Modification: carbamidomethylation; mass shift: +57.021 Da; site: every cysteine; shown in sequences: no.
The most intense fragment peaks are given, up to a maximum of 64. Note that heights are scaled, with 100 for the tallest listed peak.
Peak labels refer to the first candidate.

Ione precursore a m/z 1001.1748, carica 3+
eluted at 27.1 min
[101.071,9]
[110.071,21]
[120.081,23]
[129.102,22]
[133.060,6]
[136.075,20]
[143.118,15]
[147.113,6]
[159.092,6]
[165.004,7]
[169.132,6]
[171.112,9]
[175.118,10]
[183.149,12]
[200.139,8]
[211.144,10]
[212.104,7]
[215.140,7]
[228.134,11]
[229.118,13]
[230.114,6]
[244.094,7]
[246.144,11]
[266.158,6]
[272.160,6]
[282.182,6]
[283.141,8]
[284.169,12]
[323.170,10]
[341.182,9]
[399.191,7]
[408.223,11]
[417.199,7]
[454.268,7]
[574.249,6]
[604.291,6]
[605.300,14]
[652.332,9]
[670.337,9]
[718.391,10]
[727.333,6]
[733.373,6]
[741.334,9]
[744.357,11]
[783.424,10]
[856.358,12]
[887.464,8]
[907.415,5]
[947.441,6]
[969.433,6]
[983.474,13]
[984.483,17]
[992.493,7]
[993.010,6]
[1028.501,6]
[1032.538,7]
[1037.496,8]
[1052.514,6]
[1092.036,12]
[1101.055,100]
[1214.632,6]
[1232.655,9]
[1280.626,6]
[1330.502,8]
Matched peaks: y1 +K at 147.113, y2 +H at 284.169, y5 +SSF at 605.300, y6 +I at 718.391, y9 +NTV at 1032.538, y11 +SL at 1232.655, y19^2 at 1052.514, y20^2 +P at 1101.055, b2 +GI at 171.112, b3 +T at 272.160, y1-H2O at 129.102, y2-H2O at 266.158, y11-H2O at 1214.632, y20-H2O^2 at 1092.036, b4-H2O at 341.182, b5-H2O at 454.268, b7-H2O at 670.337, b8-H2O at 783.424, a2 at 143.118, int(LP-CO) at 183.149, int(LN-CO) at 200.139, int(LP) at 211.144, int(PN) at 212.104, int(IT) at 215.140, int(LN) at 228.134, int(ID) at 229.118, int(PPNV) at 408.223, int(TSID) at 417.199, immonium H at 110.071, immonium F at 120.081
ID: GITSIDTLPPNVSMDDISLNTVISSFHK (prob. 90%)
Elemental formula: C131H213N33O45S | From protein: Topoisomerase 1-associated factor 1 (TOF1, P53840) | Organism: Saccharomyces cerevisiae | Precursor neutral mass: 3000.503 Da | Residues whose order the peaks leave open: G1-I2, S4-L8, P10-I17, S18-L19, N20-V22, S24-F26

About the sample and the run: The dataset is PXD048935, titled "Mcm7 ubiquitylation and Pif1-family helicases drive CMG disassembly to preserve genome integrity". Organism of origin: Saccharomyces cerevisiae. Conditions of this sample: strain: W303 background; material: cell extract immunoprecipitate; time: mid S-phase; extract: IgG immunoprecipitation, gel lane cut into 40 slices. Enzyme used for proteolysis: trypsin. The experiment used Orbitrap Exploris 480 as its mass spectrometer.